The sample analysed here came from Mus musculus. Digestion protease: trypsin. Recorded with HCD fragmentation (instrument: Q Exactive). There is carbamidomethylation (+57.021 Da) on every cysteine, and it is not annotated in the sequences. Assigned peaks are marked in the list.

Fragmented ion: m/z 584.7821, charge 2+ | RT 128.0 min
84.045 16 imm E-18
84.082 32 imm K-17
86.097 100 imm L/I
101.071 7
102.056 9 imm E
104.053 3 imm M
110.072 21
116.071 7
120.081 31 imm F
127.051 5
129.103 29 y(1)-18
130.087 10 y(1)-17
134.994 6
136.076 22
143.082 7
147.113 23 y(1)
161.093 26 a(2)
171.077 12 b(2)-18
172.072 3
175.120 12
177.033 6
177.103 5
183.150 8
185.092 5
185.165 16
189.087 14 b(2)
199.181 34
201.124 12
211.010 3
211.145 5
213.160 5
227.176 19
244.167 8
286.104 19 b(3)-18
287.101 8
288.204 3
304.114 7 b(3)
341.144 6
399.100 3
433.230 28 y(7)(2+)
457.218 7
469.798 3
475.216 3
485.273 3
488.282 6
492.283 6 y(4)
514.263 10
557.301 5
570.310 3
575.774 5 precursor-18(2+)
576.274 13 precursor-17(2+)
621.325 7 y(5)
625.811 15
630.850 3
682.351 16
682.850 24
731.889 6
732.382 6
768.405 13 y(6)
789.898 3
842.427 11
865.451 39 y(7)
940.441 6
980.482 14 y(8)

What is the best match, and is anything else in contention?
1) TSDPFETMLK - secure

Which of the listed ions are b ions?
b2 and b3.

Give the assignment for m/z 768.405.
m/z 768.405: y(6), the last 6 residues (FETMLK), charge 1+.